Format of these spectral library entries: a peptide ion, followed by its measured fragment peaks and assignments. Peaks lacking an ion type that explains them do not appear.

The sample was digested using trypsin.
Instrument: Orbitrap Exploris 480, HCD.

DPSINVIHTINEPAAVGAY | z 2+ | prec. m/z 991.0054
136.076(13) imm(Y); 157.097(13) internal VG; 169.097(27) internal PA; 182.081(45) y1; 185.092(9) a2; 228.134(34) internal IN; 240.134(47) internal PAA; 253.118(21) y2; 282.108(23) b3-H2O; 299.171(15) internal AAVG
300.119(17) b3; 310.138(18) y3; 339.201(20) internal PAAV; 341.143(8) internal NEP; 395.196(18) b4-H2O; 396.224(7) internal PAAVG; 409.208(23) y4; 413.202(8) b4; 467.258(9) internal PAAVGA; 480.242(8) y5
527.244(9) b5; 626.315(17) b6; 648.333(42) y7; 667.343(21) b12 2+; 715.872(14) b13 2+; 739.409(14) b7; 742.876(7) b14-NH3 2+; 743.376(8) b14-NH3 2+ iso1; 751.384(32) b14 2+; 778.397(8) b15-NH3 2+
786.904(27) b15 2+; 876.463(13) b8; 977.508(10) b9; 1072.594(14) b10-H2O; 1073.577(10) b10-NH3; 1090.594(32) b10; 1204.624(21) b11; 1316.668(13) b12-NH3; 1333.665(100) b12; 1501.760(15) b14
1572.800(31) b15; 1671.846(9) b16
Chance of being right: 99%

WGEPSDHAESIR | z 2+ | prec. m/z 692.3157
102.055(4) imm(E); 110.071(2) imm(H); 159.091(27) imm(W); 175.119(16) y1; 244.107(29) b2; 300.118(4) internal PSD; 345.155(4) a3; 356.690(3) y6 2+; 373.149(22) b3; 375.234(9) y3
414.201(2) y7 2+; 457.718(3) y8 2+; 497.244(7) y9-H2O 2+; 504.276(8) y4; 506.245(100) y9 2+; 561.760(22) y10-H2O 2+; 570.766(7) y10 2+; 575.315(12) y5; 599.277(17) y11 2+; 683.311(10) precursor-H2O 2+
683.804(70) precursor-NH3 2+; 712.372(21) y6; 809.319(3) b7; 827.399(7) y7; 880.357(2) b8; 914.430(11) y8; 993.479(3) y9-H2O; 1009.391(3) b9; 1011.482(86) y9; 1140.528(6) y10
1197.548(15) y11
Chance of being right: 99%